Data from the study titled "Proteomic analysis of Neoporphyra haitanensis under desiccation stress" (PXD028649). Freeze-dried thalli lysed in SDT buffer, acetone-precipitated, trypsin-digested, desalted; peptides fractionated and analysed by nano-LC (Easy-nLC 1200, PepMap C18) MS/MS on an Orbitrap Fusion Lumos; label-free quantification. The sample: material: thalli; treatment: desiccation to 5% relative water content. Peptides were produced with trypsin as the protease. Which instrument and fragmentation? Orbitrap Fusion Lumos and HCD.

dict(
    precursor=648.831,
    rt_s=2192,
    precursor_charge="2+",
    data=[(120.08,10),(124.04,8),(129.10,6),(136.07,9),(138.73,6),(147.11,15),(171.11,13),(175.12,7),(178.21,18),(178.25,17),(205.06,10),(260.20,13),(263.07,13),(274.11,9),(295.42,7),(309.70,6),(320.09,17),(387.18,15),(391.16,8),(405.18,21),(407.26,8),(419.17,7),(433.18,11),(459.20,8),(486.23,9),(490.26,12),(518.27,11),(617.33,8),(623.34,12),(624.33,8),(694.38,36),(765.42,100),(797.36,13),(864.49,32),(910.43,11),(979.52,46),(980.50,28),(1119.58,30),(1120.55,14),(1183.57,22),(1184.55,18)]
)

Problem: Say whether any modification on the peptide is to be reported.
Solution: Yes, it has oxidation on M3.

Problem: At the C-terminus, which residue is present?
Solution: Lysine (K).

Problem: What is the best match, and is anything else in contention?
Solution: IGM(+15.99)DVAASEFLK
Posterior probability: 99%

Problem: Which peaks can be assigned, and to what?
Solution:
y7	765.42
y9	979.52
y6	694.38
y8	864.49
y11-CH4SO	1119.58
y11	1183.57
int(GM(+15.99)D)	320.09
y1	147.11
int(M(+15.99)D)	263.07
y2	260.20
b2	171.11
y5	623.34
y9 2+	490.26
b4	433.18
Imm-F	120.08
y3	407.26
int(GM(+15.99)DV)	419.17
y1-H2O	129.10

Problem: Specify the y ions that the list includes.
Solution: y1, y2, y3, y5, y6, y7, y8, y9 and y11.